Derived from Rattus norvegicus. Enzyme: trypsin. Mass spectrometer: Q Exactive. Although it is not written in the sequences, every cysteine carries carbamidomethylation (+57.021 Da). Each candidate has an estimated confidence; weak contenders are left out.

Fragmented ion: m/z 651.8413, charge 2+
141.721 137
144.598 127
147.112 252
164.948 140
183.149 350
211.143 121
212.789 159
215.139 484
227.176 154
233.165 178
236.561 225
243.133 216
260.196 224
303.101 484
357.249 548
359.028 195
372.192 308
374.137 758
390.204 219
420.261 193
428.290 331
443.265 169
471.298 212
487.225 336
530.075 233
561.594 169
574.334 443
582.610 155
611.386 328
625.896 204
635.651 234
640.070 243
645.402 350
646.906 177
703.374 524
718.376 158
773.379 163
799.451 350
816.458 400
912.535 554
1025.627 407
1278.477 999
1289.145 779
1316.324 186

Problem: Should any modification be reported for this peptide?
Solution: Yes, list acetylation on the N-terminus.

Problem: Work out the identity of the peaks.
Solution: 574.334 (y5), 703.374 (y6 +E), 816.458 (y7 +L), 303.101 (b2 +(ac)-ME), 374.137 (b3 +A), 487.225 (b4 +L)

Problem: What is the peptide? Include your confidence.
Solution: (ac)-MEALLEGIQTR (0.99)
Probable second peptide in the scan: EIFLSQPILLELEAPLK [z=3] - 147.112 (y1), 243.133 (b2), 260.196 (y2), 357.249 (y3), 390.204 (b3), 428.290 (y4), 718.376 (b6), 799.451 (y7), 912.535 (y8), 1025.627 (y9)